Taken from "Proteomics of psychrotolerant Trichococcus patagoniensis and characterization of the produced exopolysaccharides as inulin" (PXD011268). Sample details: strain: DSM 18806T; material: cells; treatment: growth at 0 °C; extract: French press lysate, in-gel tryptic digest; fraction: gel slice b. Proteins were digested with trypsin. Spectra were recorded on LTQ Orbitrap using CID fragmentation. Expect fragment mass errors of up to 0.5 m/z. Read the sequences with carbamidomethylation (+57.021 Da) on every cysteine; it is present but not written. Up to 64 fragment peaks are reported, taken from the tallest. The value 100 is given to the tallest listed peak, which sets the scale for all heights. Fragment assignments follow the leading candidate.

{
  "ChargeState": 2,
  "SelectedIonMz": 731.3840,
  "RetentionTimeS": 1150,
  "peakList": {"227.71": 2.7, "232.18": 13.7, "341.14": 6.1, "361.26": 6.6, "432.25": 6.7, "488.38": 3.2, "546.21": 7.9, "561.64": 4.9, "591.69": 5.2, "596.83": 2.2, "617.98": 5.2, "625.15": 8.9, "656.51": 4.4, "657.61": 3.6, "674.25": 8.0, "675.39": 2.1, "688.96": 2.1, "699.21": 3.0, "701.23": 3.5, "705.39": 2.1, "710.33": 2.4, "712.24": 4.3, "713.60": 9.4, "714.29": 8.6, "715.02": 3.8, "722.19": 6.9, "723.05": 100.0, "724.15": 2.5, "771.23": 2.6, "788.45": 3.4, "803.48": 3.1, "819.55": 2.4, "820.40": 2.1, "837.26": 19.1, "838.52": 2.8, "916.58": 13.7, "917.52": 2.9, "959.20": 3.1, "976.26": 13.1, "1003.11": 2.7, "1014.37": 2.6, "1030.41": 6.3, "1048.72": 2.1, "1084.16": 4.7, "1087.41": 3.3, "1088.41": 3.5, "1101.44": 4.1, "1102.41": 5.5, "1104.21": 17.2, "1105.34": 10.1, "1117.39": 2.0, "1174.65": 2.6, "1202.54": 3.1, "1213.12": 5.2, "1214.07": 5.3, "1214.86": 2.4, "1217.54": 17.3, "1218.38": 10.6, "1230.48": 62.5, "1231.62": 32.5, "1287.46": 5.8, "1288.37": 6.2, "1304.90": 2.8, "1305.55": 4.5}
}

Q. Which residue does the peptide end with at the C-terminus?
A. Arginine, written R.

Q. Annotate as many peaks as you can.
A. y2+ (232.18) | b3+ (341.14) | y3+ (361.26) | y4+ (432.25) | y5+ (546.21) | b5+ (625.15) | y6+ (674.25) | y6+ isotope (675.39) | b6-NH3+ (771.23) | b6+ (788.45) | y7+ (837.26) | b7+ (916.58) | b7+ isotope (917.52) | y8-NH3+ (976.26) | b8+ (1030.41) | b9+ (1101.44) | a10+ (1202.54) | y10-NH3+ (1217.54) | y10-NH3+ isotope (1218.38) | b10+ (1230.48) | b10+ isotope (1231.62) | b11+ (1287.46)

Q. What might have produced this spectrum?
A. NIIQRYQNAEGR (0.99)